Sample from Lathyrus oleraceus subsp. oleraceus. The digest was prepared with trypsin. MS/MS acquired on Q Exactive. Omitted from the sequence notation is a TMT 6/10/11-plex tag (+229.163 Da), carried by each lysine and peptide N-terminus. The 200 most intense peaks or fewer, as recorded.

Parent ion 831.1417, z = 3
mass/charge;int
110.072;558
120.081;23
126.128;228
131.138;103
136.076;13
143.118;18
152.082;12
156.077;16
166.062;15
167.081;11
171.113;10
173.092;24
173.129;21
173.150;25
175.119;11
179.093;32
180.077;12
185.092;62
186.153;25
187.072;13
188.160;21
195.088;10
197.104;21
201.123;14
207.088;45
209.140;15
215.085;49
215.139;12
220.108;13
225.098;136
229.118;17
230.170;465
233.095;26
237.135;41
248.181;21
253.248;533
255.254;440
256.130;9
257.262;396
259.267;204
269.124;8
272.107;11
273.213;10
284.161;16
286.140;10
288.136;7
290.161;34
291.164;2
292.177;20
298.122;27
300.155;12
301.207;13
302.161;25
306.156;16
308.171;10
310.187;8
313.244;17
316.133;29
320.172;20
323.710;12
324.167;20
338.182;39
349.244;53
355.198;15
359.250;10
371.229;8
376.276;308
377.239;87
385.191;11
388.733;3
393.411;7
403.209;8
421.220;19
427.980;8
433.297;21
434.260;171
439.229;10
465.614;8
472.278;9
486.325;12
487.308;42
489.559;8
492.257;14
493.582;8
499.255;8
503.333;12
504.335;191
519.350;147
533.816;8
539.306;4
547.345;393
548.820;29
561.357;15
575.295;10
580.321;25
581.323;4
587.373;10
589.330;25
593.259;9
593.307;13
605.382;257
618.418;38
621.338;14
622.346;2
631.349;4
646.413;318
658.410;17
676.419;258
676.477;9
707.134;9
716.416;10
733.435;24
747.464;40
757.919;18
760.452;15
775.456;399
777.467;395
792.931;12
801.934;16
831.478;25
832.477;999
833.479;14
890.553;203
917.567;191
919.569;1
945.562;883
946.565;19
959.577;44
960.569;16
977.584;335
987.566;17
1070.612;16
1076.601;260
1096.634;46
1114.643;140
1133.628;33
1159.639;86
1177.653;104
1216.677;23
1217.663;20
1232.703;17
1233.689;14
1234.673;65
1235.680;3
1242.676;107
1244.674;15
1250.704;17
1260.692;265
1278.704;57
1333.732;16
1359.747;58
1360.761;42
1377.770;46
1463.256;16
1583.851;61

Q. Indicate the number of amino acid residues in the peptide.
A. 19 residues long.

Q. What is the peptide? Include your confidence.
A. FGIVEGLMTTVHSITATQK, 0.99

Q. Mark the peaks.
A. 376.28 = y1+ +K | 504.34 = y2+ +Q | 605.38 = y3+ +T | 676.42 = y4+ +A | 777.47 = y5+ +T | 890.55 = y6+ +I | 977.58 = y7+ +S | 1114.64 = y8+ +H | 377.24 = b1+ +F | 434.26 = b2+ +G | 547.35 = b3+ +I | 646.41 = b4+ +V | 775.46 = b5+ +E | 945.56 = b7+ +GL | 1076.60 = b8+ +M | 1177.65 = b9+ +T | 1278.70 = b10+ +T | 1377.77 = b11+ +V | 757.92 = b12++ +H | 359.25 = y1-NH3+ | 486.33 = y2-H2O+ | 487.31 = y2-NH3+ | 587.37 = y3-H2O+ | 658.41 = y4-H2O+ | 959.58 = y7-H2O+ | 1096.63 = y8-H2O+ | 548.82 = y8-H2O++ | 1159.64 = b9-H2O+ | 1260.69 = b10-H2O+ | 1359.75 = b11-H2O+ | 1583.85 = b13-H2O+ | 349.24 = a1+ | 519.35 = a3+ | 618.42 = a4+ | 747.46 = a5+ | 917.57 = a7+ | 1250.70 = a10+ | 143.12 = internal-GI-CO | 171.11 = internal-GI | 173.09 = internal-TA | 173.13 = internal-TV-CO | 187.07 = internal-EG | 197.10 = internal-HS-CO | 201.12 = internal-TV | 207.09 = internal-HS-H2O | 209.14 = internal-VH-CO | 215.09 = internal-MT-H2O | 215.14 = internal-IT | 225.10 = internal-HS | 229.12 = internal-VE | 233.10 = internal-MT | 237.14 = internal-VH | 286.14 = internal-VEG | 300.16 = internal-EGL | 306.16 = internal-VHS-H2O | 320.17 = internal-TVH-H2O | 324.17 = internal-VHS | 338.18 = internal-TVH | 439.23 = internal-TTVH | 110.07 = Imm-H | 120.08 = Imm-F | 230.17 = intact tag | 126.13 = reporter | 131.14 = reporter | 946.57 = b7+ M+1 | 1360.76 = b11-H2O+ M+1

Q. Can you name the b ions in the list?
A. b1, b2, b3, b4, b5, b7, b8, b9, b10, b11 and b12.

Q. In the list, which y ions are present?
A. y1, y2, y3, y4, y5, y6, y7 and y8.